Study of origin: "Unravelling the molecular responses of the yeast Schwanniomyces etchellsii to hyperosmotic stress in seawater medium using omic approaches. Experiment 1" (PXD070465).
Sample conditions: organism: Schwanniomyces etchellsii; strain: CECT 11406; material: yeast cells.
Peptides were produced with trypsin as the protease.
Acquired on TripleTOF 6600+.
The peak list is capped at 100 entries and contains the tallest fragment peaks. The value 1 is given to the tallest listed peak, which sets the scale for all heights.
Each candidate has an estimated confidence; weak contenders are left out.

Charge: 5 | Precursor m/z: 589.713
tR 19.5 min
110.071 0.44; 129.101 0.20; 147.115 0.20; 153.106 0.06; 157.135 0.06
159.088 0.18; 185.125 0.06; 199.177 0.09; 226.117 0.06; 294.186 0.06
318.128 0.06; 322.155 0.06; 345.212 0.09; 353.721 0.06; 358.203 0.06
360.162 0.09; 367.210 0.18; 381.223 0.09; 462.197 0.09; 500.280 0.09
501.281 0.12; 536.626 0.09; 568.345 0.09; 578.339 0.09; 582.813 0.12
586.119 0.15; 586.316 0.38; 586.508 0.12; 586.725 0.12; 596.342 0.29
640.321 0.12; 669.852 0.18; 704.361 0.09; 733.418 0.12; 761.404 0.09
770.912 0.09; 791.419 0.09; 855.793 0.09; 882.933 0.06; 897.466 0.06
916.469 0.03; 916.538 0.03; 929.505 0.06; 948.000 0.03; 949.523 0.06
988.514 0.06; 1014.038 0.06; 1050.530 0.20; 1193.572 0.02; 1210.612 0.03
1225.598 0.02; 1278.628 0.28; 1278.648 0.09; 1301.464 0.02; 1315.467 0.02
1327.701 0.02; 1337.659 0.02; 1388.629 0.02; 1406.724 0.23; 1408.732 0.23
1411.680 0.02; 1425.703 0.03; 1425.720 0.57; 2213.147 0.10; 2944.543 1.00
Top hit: RLAAPSHWMLDKLSGTYAPRPSAGPHK
How sure: high
Other possibilities: none
PTMs: none; Formula: C132H206N40O35S; Explained intensity: 62%; Cleavages seen: 9 of 26; Neutral mass: 2943.529 Da
Annotated peaks: 110.07 (immonium H), 129.10 (y1-H2O+), 147.12 (y1+), 226.12 (internal-AGP), 318.13 (internal-WM), 358.20 (b7-H2O++), 360.16 (internal-MLD), 367.21 (b7++), 381.22 (y3+), 500.28 (y10-H2O++), 578.34 (b6-H2O+), 586.12 (prec-H2O^5), 586.32 (prec-NH3^5), 596.34 (b6+), 669.85 (y13++), 704.36 (y14-H2O++), 733.42 (b7+), 761.40 (y15-NH3++), 929.51 (y9-NH3+), 948.00 (y18++), 1050.53 (b9+), 1278.65 (b11+), 1406.72 (b12+), 1425.72 (y14+), 2944.54 (prec+)